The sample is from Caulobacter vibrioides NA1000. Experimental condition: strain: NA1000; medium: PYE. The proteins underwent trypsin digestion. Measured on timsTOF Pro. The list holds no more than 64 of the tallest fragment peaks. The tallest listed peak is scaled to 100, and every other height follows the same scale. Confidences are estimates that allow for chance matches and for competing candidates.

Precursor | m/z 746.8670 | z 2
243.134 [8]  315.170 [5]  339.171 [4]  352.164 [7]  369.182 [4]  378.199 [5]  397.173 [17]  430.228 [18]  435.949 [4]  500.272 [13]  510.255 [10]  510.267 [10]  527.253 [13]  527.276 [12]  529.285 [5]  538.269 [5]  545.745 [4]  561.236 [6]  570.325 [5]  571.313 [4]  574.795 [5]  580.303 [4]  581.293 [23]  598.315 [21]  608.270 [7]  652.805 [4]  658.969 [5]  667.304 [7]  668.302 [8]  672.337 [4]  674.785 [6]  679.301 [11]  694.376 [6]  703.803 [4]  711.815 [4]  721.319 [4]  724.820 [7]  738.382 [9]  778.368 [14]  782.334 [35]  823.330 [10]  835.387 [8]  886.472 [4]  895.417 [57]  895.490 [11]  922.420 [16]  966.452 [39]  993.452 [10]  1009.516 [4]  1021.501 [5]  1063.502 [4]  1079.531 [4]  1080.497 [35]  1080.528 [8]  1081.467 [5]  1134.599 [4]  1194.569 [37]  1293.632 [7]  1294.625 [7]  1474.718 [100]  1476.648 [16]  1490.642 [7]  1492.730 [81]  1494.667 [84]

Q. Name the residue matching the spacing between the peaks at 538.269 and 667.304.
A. The gap amounts to 129.035; the matching residue is glutamate (E) at residue mass 129.043.

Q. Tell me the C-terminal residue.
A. R, arginine.

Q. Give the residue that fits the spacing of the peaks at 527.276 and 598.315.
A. Subtraction gives 71.039, which matches the residue mass of alanine (A) (71.037).

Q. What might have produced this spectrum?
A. {"QAVDLAIDEESFR": "firm"}

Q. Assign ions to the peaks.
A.
mz,ion
397.17,b4-NH3
510.26,b5-NH3
527.28,b5
538.27,y4
570.33,a6
580.30,b6-H2O
581.29,b6-NH3
598.32,b6
667.30,y5
694.38,b7-NH3
782.33,y6
895.42,y7
966.45,y8
1079.53,y9
1194.57,y10
1293.63,y11
1294.63,y11 isotope
1492.73,precursor

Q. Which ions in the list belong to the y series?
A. y4, y5, y6, y7, y8, y9, y10 and y11.

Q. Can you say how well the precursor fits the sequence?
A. A theoretical m/z of 746.8675 puts the error at -0.7 ppm.

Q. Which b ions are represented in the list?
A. b5 and b6.

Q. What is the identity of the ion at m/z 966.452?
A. What appears at m/z 966.452 is y8, namely the last 8 residues (AIDEESFR), charge 1+.